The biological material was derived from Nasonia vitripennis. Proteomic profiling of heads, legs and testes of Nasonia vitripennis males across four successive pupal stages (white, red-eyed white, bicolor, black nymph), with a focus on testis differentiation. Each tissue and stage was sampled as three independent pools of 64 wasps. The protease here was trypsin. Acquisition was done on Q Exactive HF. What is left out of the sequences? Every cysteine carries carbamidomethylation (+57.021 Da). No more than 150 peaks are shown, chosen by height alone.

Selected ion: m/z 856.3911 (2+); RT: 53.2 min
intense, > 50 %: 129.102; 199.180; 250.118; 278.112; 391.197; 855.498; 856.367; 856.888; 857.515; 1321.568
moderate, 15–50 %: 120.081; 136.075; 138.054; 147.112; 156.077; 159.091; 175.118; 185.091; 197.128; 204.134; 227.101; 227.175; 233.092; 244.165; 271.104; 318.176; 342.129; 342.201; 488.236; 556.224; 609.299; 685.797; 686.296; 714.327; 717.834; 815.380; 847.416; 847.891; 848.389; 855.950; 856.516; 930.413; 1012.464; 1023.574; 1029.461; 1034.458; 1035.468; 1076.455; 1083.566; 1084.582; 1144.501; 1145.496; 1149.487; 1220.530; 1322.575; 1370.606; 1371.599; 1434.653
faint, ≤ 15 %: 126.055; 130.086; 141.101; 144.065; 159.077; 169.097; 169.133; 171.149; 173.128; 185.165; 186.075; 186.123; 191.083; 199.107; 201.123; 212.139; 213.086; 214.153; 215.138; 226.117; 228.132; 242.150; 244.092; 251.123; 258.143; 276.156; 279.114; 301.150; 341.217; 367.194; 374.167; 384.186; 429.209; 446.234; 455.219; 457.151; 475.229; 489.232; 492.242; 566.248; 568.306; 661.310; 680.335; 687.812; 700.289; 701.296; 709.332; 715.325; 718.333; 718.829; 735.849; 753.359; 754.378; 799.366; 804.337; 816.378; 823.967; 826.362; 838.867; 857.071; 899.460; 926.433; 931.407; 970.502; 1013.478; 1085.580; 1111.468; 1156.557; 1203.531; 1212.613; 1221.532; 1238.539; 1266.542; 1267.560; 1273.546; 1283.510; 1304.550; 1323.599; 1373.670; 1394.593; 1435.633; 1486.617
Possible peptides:
* NYLTADGQFAYQNGK with a sodium ion in place of a proton (+21.982 Da); the site is not settled - probable
From protein: Apolipophorins (100120378, A0A7M7G5E8)
Protein's organism: Nasonia vitripennis
Marked peaks: y1 147.112 | y2 204.134 | y3 318.176 | y4 446.234 | y5 609.299 | y6 680.335 | y10 1149.487 | y11 1220.530 | y12 1321.568 | y13 1434.653 | y13 2+ 717.834 | y14 2+ 799.366 | b2 278.112 | b3 391.197 | b4 492.242 | b6 700.289 | b11 1266.542 | b12 1394.593 | y1-H2O 129.102 | y1-NH3 130.086 | y2-H2O 186.123 | y3-NH3 301.150 | y4-NH3 429.209 | y10-H2O 2+ 566.248 | y12-NH3 1304.550 | b3-NH3 374.167 | a2 250.118 | a11 1238.539 | immonium F 120.081 | immonium Y 136.075 | a2 M+1 251.123 | b2 M+1 279.114 | y13 2+ M+1 718.333 | y13 2+ M+2 718.829 | y11 M+1 1221.532 | y12 M+1 1322.575